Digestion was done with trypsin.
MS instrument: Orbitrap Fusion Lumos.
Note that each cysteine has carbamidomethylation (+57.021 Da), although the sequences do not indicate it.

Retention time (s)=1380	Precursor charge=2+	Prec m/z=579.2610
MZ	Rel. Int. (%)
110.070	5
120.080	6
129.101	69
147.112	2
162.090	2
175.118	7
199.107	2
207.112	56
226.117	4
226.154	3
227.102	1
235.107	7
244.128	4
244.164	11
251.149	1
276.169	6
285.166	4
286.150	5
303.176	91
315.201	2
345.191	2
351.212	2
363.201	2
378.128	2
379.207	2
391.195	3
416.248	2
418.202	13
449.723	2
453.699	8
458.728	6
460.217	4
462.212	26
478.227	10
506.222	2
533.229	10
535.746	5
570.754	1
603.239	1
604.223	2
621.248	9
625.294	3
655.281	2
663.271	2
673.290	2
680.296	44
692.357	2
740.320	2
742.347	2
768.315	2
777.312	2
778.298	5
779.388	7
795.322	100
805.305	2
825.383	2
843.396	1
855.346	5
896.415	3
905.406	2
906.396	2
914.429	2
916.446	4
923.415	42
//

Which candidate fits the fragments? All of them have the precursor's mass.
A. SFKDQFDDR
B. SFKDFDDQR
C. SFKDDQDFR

Choice B, SFKDFDDQR. Per candidate, the matched b and y ions number 9 for A, 15 for B and 9 for C.

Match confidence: 99%
Marked peaks: 120.080 [Imm-F], 175.118 [y(1)], 207.112 [a(2)], 235.107 [b(2)], 244.128 [internal-KD], 276.169 [internal-FK], 285.166 [y(2)-H2O], 286.150 [y(2)-NH3], 303.176 [y(2)], 345.191 [b(3)-H2O], 363.201 [b(3)], 378.128 [internal-DFD], 391.195 [internal-FKD], 418.202 [y(3)], 453.699 [y(7)-NH3++], 460.217 [b(4)-H2O], 462.212 [y(7)++], 478.227 [b(4)], 506.222 [internal-KDFD], 533.229 [y(4)], 535.746 [y(8)++], 570.754 [precursor-NH3++], 625.294 [b(5)], 663.271 [y(5)-NH3], 680.296 [y(5)], 740.320 [b(6)], 777.312 [y(6)-H2O], 778.298 [y(6)-NH3], 795.322 [y(6)], 855.346 [b(7)], 905.406 [y(7)-H2O], 906.396 [y(7)-NH3], 923.415 [y(7)]